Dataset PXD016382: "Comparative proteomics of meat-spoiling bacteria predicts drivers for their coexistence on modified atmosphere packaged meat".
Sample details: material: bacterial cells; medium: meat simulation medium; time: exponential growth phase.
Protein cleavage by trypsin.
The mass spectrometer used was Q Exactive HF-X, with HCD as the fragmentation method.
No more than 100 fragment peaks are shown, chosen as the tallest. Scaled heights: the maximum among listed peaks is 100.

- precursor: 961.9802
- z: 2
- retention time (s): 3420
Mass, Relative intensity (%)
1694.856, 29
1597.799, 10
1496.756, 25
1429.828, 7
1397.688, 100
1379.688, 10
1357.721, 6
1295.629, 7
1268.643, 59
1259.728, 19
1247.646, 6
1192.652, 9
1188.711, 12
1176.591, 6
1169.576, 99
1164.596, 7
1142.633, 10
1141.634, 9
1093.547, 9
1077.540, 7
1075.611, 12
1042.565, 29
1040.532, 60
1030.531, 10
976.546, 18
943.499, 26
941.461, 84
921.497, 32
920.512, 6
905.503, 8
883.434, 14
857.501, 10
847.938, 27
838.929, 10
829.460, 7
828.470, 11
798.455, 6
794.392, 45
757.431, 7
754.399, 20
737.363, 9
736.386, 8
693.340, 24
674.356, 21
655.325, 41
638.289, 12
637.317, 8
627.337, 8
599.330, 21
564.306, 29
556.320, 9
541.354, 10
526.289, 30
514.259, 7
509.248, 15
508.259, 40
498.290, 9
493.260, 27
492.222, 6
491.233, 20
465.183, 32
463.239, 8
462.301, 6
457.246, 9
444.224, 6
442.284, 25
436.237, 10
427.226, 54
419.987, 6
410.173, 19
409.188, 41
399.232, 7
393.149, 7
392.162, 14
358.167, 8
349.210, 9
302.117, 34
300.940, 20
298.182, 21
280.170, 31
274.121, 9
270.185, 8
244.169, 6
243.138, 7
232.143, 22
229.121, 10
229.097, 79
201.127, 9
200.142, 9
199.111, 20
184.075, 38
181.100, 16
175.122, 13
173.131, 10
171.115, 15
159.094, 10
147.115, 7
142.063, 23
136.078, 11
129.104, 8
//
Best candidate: [+57.0215]-GNPTVEVEVFTEAGGFGR
P(correct): 0.65
Alternatives: none
What each peak is:
175.122 → y1
232.143 → y2
436.237 → y4
493.260 → y5
693.340 → y7
794.392 → y8
941.461 → y9
1040.532 → y10
1169.576 → y11
1268.643 → y12
1397.688 → y13
1496.756 → y14
1597.799 → y15
1694.856 → y16
847.938 → y16 2+
229.097 → b2
883.434 → b8
1379.688 → y13-H2O
838.929 → y16-H2O 2+
409.188 → b4-H2O
410.173 → b4-NH3
508.259 → b5-H2O
509.248 → b5-NH3
638.289 → b6-NH3
737.363 → b7-NH3
171.115 → int(PT-CO)
173.131 → int(TV-CO)
181.100 → int(PT-H2O)
199.111 → int(PT)
201.127 → int(TV)
229.121 → int(VE)
280.170 → int(PTV-H2O)
298.182 → int(PTV)
358.167 → int(EVE)
427.226 → int(PTVE)